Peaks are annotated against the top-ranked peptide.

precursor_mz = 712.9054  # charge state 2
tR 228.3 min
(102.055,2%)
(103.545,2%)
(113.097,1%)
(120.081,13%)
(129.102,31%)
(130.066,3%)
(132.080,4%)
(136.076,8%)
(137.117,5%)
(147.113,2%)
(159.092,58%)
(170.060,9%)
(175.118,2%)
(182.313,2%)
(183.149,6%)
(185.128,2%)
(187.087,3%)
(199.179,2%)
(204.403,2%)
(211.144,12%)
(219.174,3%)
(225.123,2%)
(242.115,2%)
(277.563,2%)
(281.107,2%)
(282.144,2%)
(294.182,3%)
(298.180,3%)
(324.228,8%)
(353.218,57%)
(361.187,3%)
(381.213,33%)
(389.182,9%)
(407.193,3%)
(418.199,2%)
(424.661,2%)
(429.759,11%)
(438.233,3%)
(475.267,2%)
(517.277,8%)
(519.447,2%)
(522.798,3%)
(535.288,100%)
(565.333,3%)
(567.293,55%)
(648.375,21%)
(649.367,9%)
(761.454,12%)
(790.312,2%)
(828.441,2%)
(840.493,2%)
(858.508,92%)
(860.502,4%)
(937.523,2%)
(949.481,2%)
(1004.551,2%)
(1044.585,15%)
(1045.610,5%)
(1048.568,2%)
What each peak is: 147.113 (y1 +K); 294.182 (y2 +F); 438.233 (y4 +GS); 535.288 (y5 +P); 648.375 (y6 +L); 761.454 (y7 +L); 858.508 (y8 +P); 429.759 (y8 2+); 522.798 (y9 2+ +W); 225.123 (b2 +(-17.03)-QL); 282.144 (b3 +G); 381.213 (b4 +V); 567.293 (b5 +W); 1044.585 (b10); 129.102 (y1-H2O); 517.277 (y5-H2O); 840.493 (y8-H2O); 353.218 (a4); 183.149 (PL-CO internal); 211.144 (PL internal); 242.115 (PGS internal); 324.228 (PLL internal); 389.182 (PGSF internal); 565.333 (PLLPGS internal); 120.081 (imm(F)); 159.092 (imm(W))
Hits:
* (-17.03)-QLGVWPLLPGSFK: firm, 99%
Modifications: cyclisation to pyroglutamate on the N-terminus
Intensity explained: 85%
Bonds covered: 11 of 12
Species: Homo sapiens

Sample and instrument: The biological material was derived from Homo sapiens. The sample: material: formalin-fixed paraffin-embedded tumor tissue; clinical group: diffuse large B-cell lymphoma; mixed: patient tumor and super-SILAC cell line standard; extract: tryptic peptides, strong anion exchange fractionation. Fragmentation was done with HCD.